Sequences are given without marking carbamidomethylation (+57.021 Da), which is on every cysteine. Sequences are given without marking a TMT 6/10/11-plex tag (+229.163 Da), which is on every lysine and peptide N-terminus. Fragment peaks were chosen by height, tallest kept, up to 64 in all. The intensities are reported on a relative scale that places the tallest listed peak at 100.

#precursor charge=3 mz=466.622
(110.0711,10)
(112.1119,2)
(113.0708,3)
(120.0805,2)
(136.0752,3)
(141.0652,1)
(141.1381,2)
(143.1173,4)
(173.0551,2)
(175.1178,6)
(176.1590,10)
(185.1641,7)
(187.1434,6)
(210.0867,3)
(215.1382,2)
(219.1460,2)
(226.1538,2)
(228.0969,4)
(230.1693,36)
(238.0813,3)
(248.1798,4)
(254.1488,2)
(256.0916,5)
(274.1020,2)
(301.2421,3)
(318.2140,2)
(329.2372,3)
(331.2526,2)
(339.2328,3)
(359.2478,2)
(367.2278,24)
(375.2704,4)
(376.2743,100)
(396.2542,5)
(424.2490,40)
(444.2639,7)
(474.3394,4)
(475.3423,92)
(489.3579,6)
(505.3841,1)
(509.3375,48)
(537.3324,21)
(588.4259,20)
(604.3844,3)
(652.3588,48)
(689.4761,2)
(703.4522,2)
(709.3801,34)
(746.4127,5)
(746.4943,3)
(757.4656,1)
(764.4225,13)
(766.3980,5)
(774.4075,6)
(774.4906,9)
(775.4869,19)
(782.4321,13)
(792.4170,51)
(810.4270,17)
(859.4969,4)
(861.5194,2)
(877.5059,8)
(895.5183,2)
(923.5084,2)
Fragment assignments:
  376.2743 y1
  475.3423 y2
  588.4259 y3
  689.4761 y4
  746.4943 y5
  861.5194 y6
  367.2278 b1
  424.2490 b2
  537.3324 b3
  652.3588 b4
  709.3801 b5
  810.4270 b6
  923.5084 b7
  359.2478 y1-NH3
  792.4170 b6-H2O
  339.2328 a1
  396.2542 a2
  509.3375 a3
  782.4321 a6
  895.5183 a7
  173.0551 internal DG
  187.1434 internal TL-CO
  215.1382 internal TL
  256.0916 internal DGT-H2O
  274.1020 internal DGT
  110.0711 H immonium
  230.1693 cleaved tag
Proposed sequence: HGIDGTLVK, 0.99
Formula: C57[13C]8H110N14[15N]2O17
Monoisotopic mass: 1396.8444 Da
Backbone bonds with an ion: 8 of 8
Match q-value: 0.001
Protein: Uridine diphosphate glucose pyrophosphatase NUDT14 (NEMVEDRAFT_v1g170741, A7SHP4)
Position in protein: 80-88
Precursor neutral mass: 1396.844 Da
Order not shown by the fragments: none

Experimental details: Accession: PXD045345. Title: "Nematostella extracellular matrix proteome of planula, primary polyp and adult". The material is from Nematostella vectensis. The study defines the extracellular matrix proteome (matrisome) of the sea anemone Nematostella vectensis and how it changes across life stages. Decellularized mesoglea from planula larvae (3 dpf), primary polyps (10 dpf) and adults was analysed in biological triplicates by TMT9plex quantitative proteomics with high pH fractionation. The sample: material: decellularized mesoglea (extracellular matrix). The peptides result from digestion with trypsin. Acquisition was done on Q Exactive.